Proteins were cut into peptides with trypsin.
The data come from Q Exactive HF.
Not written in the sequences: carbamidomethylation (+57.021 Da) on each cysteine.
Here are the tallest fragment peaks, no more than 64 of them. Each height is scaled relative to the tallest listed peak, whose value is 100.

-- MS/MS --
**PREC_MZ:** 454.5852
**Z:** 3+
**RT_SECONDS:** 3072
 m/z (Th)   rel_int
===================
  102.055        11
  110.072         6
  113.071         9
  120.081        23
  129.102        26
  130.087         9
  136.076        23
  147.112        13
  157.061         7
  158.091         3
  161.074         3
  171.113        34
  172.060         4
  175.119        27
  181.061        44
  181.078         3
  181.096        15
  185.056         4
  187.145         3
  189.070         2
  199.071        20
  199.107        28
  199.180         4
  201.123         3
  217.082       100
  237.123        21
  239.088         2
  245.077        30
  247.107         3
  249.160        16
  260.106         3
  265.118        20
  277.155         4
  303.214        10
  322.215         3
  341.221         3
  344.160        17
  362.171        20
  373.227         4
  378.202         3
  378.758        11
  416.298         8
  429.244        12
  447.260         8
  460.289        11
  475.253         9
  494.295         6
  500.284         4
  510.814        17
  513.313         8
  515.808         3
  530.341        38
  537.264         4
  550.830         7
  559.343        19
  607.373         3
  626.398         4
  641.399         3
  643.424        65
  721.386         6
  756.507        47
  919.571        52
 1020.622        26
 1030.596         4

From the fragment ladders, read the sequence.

The precursor at m/z 454.5852 with charge 3+ has a neutral mass of 1360.734 Da.

Series: y; read from: C-terminus; start: water plus a proton (19.018):
y1 175.119: +156.101 = R
y2 303.214: +128.095 = K
y3 416.298: +113.084 = L/I
y4 530.341: +114.043 = N
y5 643.424: +113.083 = L/I
y6 756.507: +113.083 = L/I
y7 919.571: +163.064 = Y
y8 1020.622: +101.051 = T
Beyond the last y ion, up to the whole peptide (MH+): 341.12 = a stretch that the mass alone does not identify

What the steps support is [gap 341.12]TYLLNLKR; they leave the rest open. I and L are not distinguished.

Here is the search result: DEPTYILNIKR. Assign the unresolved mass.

341.12 Da is DEP, whose residues add up to 341.122.
The whole peptide comes to 1360.735 Da, against 1360.734 measured.

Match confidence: secure, 99%
Fragment assignments: {"102.055": "immonium E", "136.076": "immonium Y", "158.091": "y1-NH3", "171.113": "internal PT-CO", "175.119": "y1", "181.096": "internal PT-H2O", "199.107": "internal PT", "217.082": "a2", "237.123": "internal TY-CO", "245.077": "b2", "247.107": "internal TY-H2O", "249.160": "internal YI-CO", "265.118": "internal TY", "277.155": "internal YI", "303.214": "y2", "322.215": "y5++", "341.221": "internal ILN", "344.160": "internal PTY-H2O", "362.171": "internal PTY", "373.227": "y9+++", "378.202": "internal TYI", "378.758": "y6++", "416.298": "y3", "460.289": "y7++", "475.253": "internal PTYI", "510.814": "y8++", "513.313": "y4-NH3", "530.341": "y4", "550.830": "y9-NH3++", "559.343": "y9++", "626.398": "y5-NH3", "643.424": "y5", "756.507": "y6", "919.571": "y7", "1020.622": "y8"}